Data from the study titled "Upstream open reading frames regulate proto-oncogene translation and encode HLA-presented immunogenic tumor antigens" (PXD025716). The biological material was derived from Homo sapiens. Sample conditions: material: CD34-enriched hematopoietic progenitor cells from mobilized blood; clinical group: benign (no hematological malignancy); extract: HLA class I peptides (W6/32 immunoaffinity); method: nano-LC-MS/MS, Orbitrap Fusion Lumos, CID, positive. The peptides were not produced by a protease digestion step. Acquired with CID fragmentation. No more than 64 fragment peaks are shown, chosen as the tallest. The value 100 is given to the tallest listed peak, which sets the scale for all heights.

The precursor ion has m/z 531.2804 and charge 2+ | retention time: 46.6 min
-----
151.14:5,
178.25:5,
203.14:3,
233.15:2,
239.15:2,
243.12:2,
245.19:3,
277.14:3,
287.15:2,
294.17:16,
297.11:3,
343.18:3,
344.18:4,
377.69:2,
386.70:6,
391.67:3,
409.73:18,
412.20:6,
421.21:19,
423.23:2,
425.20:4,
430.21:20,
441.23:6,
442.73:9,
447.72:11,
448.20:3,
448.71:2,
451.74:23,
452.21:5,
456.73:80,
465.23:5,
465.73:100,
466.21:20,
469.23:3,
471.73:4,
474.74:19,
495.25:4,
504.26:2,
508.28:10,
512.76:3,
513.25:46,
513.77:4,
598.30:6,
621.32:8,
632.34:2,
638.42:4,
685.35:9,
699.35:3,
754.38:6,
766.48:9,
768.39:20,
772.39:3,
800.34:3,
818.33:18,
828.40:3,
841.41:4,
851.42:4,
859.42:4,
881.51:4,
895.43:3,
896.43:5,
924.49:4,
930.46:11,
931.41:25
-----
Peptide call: HRFPFSSAL - 99%
Mods: none
Chemical formula: C50H72N14O12
Calculated monoisotopic mass: 1060.5454 Da
Precursor mass error: +0.8 ppm
Matched intensity: 51%
Cleavages seen: 7 of 8
Measured neutral mass: 1060.546 Da
Annotation: 203.14 y(2); 277.14 b(2)-NH3; 294.17 b(2); 343.18 b(5) 2+; 377.69 b(6)-H2O 2+; 386.70 b(6) 2+; 421.21 b(7)-H2O 2+; 423.23 b(3)-H2O; 430.21 b(7) 2+; 441.23 b(3); 456.73 b(8)-H2O 2+; 465.73 b(8) 2+; 621.32 y(6); 685.35 b(5); 754.38 b(6)-H2O; 768.39 y(7); 772.39 b(6); 841.41 b(7)-H2O; 859.42 b(7); 924.49 y(8); 930.46 b(8)